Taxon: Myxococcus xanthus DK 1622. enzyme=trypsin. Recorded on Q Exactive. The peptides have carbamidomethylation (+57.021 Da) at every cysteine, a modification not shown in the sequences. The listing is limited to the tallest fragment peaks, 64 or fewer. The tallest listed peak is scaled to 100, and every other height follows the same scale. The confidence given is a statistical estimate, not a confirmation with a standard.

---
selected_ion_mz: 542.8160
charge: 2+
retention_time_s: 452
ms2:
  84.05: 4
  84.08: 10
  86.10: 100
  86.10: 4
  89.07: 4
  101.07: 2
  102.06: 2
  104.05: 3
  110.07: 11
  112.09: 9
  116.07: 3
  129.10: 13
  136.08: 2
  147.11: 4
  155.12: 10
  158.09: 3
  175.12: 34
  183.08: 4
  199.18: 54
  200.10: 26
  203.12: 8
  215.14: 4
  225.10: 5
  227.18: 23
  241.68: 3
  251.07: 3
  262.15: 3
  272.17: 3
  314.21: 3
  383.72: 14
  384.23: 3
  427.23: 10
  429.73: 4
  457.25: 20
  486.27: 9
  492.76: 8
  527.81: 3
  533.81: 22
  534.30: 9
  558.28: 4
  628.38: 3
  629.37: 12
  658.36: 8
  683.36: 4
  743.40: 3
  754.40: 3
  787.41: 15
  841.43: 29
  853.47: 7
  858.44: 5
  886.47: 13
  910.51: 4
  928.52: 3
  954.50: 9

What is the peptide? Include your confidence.
1. ILSASRPGGAR (0.99)

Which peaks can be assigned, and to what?
175.12 y1
457.25 y5
429.73 y9++
486.27 y10++
227.18 b2
314.21 b3
628.38 b6
910.51 b10
158.09 y1-NH3
683.36 y7-NH3
754.40 y8-NH3
841.43 y9-NH3
954.50 y10-NH3
199.18 a2
533.81 prec-H2O++
534.30 prec-NH3++
86.10 immonium L/I
112.09 immonium R-NH3

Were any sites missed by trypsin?
It has none.

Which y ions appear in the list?
y1, y5, y9 and y10.

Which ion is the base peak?
You are looking at immonium L/I at m/z 86.10, which corresponds to the immonium ion of leucine or isoleucine.

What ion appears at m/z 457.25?
The m/z 457.25 peak is y5, meaning the last 5 residues (PGGAR), charge 1+.